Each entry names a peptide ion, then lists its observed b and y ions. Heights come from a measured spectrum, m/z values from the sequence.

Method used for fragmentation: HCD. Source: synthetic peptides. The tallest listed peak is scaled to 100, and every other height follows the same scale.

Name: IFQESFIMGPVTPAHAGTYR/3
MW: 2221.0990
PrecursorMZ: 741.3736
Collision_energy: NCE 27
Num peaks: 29
175.12 3 y(1)
261.16 38 b(2)
352.68 4 y(6)²⁺
389.22 21 b(3)
436.72 26 y(8)²⁺
487.25 21 y(9)²⁺
496.25 6 y(4)
518.26 13 b(4)
567.29 15 y(5)
585.31 38 y(11)²⁺
605.29 11 b(5)
613.82 100 y(12)²⁺
679.34 85 y(13)²⁺
704.35 12 y(6)
735.88 47 y(14)²⁺
752.36 11 b(6)
809.41 33 y(15)²⁺
852.93 48 y(16)²⁺
865.45 5 b(7)
872.44 68 y(8)
917.45 42 y(17)²⁺
973.48 40 y(9)
981.48 38 y(18)²⁺
996.49 4 b(8)
1055.01 10 y(19)²⁺
1072.55 3 y(10)
1169.61 16 y(11)
1226.63 27 y(12)
1357.67 18 y(13)

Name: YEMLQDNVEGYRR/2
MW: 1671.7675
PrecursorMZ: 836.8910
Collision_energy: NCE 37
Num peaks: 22
175.12 30 y(1)
293.11 100 b(2)
331.22 2 y(2)
390.21 1 y(6)²⁺
424.15 28 b(3)
447.23 60 y(7)²⁺
504.75 3 y(8)²⁺
537.24 5 b(4)
551.30 16 y(4)
568.78 4 y(9)²⁺
625.32 8 y(10)²⁺
665.30 2 b(5)
680.35 4 y(5)
690.84 27 y(11)²⁺
755.36 7 y(12)²⁺
779.42 3 y(6)
780.32 3 b(6)
893.46 14 y(7)
1008.49 5 y(8)
1136.54 3 y(9)
1249.63 3 y(10)
1498.66 2 b(12)

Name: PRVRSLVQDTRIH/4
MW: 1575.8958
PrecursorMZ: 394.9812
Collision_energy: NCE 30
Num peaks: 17
156.08 20 y(1)
213.13 1 y(3)²⁺
254.16 2 b(2)
255.17 2 b(4)²⁺
263.66 100 y(4)²⁺
269.16 4 y(2)
298.68 3 b(5)²⁺
355.23 9 b(6)²⁺
404.76 10 b(7)²⁺
425.26 4 y(3)
436.92 23 b(11)³⁺
468.79 7 b(8)²⁺
474.62 2 b(12)³⁺
526.31 90 y(4)
576.83 2 b(10)²⁺
641.34 4 y(5)
769.40 2 y(6)

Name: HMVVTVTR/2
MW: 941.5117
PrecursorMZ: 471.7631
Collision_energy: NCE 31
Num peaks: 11
175.12 10 y(1)
269.11 57 b(2)
276.17 1 y(2)
368.18 10 b(3)
375.24 3 y(3)
467.24 3 b(4)
476.28 12 y(4)
568.29 1 b(5)
575.35 31 y(5)
674.42 100 y(6)
805.46 65 y(7)

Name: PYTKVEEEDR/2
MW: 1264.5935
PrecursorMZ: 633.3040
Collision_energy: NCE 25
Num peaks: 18
175.12 34 y(1)
261.12 67 b(2)
290.15 35 y(2)
362.17 44 b(3)
419.19 19 y(3)
490.27 35 b(4)
503.25 71 y(8)²⁺
548.23 21 y(4)
584.78 57 y(9)²⁺
589.33 27 b(5)
677.27 59 y(5)
718.38 17 b(6)
776.34 83 y(6)
904.44 56 y(7)
976.46 26 b(8)
1005.48 100 y(8)
1091.49 25 b(9)
1168.55 20 y(9)